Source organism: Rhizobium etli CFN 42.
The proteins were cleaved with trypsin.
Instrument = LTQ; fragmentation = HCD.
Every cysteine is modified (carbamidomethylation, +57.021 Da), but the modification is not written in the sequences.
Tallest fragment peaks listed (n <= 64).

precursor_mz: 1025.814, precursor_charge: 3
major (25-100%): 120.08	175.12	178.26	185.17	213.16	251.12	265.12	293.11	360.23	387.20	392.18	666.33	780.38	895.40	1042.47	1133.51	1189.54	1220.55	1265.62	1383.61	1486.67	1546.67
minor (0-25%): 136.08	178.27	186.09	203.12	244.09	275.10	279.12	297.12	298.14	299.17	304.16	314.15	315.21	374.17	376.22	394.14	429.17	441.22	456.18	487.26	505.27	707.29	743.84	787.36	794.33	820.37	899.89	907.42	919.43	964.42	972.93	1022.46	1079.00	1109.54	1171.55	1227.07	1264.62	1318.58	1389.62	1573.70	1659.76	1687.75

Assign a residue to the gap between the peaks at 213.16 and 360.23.
Subtraction gives 147.07, which matches the residue mass of phenylalanine (F) (147.07).

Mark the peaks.
120.08 [F immonium], 175.12 [y1+], 185.17 [a2+], 186.09 [internal QG], 213.16 [b2+], 244.09 [internal DQ], 251.12 [internal FM-CO], 279.12 [internal FM], 298.14 [internal PAE], 299.17 [internal GQI], 304.16 [y2+], 314.15 [internal QGQ], 360.23 [b3+], 394.14 [internal FMD], 429.17 [internal DQGQ], 441.22 [y3+], 666.33 [y5+], 743.84 [y12++], 780.38 [y6+], 787.36 [y13++], 895.40 [y7+], 899.89 [y15-NH3++], 919.43 [b8+], 964.42 [y16-NH3++], 972.93 [y16++], 1022.46 [y17++], 1042.47 [y8+], 1079.00 [y18++], 1171.55 [y20++], 1189.54 [y9+], 1227.07 [y21-NH3++], 1318.58 [y10+], 1389.62 [y11+], 1486.67 [y12+], 1573.70 [y13+], 1687.75 [y14+]

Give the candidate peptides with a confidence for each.
1. VIFMDQGQIVEQNSPAEFFDNPQHER (confident, 99%)
Probable co-eluting peptide: EYVLYYSPELYEDPDR (2+), giving 293.11 [b2+], 387.20 [y3+], 392.18 [b3+], 505.27 [b4+], 794.33 [y6+], 907.42 [y7+], 1133.51 [y9+], 1220.55 [y10+], 1383.61 [y11+], 1546.67 [y12+], 1659.76 [y13+]